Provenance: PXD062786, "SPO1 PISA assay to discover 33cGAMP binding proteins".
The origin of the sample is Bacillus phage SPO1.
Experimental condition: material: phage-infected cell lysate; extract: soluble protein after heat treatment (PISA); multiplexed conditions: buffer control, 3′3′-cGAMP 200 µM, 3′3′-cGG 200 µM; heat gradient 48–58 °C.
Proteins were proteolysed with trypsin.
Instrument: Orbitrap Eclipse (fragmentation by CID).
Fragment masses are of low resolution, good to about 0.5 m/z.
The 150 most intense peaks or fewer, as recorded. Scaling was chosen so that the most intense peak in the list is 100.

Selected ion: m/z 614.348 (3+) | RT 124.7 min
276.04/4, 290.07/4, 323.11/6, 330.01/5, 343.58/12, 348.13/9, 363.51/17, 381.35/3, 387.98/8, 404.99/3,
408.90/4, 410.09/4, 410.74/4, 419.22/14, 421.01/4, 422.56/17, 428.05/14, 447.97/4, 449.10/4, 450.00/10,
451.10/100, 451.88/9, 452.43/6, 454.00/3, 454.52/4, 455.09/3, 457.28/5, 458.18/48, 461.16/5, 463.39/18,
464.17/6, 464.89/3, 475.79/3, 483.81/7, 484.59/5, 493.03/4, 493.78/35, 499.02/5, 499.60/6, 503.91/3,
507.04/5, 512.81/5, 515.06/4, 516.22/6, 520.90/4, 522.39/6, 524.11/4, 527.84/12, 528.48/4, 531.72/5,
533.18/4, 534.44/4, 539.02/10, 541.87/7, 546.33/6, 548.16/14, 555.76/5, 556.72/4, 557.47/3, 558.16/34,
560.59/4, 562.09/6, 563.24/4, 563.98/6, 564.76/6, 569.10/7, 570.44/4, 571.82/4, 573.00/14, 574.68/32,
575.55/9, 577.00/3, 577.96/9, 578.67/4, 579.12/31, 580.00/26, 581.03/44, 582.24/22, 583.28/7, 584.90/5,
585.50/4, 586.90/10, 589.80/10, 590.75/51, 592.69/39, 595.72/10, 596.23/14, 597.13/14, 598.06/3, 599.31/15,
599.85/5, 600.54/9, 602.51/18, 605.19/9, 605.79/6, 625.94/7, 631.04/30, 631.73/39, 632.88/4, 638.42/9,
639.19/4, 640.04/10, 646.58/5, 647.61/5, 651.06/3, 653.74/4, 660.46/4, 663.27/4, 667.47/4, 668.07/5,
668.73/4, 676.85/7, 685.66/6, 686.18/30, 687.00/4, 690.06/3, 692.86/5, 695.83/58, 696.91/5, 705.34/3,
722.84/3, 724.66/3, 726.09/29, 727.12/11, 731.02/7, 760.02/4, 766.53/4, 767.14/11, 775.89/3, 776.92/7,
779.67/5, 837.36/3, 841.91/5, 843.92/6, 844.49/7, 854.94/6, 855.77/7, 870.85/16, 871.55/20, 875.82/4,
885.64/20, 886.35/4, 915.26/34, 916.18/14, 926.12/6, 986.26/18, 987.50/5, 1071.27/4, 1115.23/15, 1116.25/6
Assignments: 451.10 y1; 579.12 y2; 726.09 y3; 363.51 y3++; 428.05 y4++; 463.39 y5++; 515.06 b2; 422.56 b5++; 915.26 b6; 458.18 b6++; 986.26 b7; 493.78 b7++; 1115.23 b8; 558.16 b8++; 631.73 b9++; 695.83 b10++; 727.12 y3 iso1; 916.18 b6 iso1; 1116.25 b8 iso1
Suggested sequence: (tmtpro)-PLSELAAEM(ox)QK(tmtpro)
Reliability: high
PTMs: a TMTpro tag on the N-terminus, oxidation on M9 and a TMTpro tag on K11 | Explained intensity: 34% | Backbone bonds with an ion: 7 of 10 | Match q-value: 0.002 | Measured neutral mass: 1840.022 Da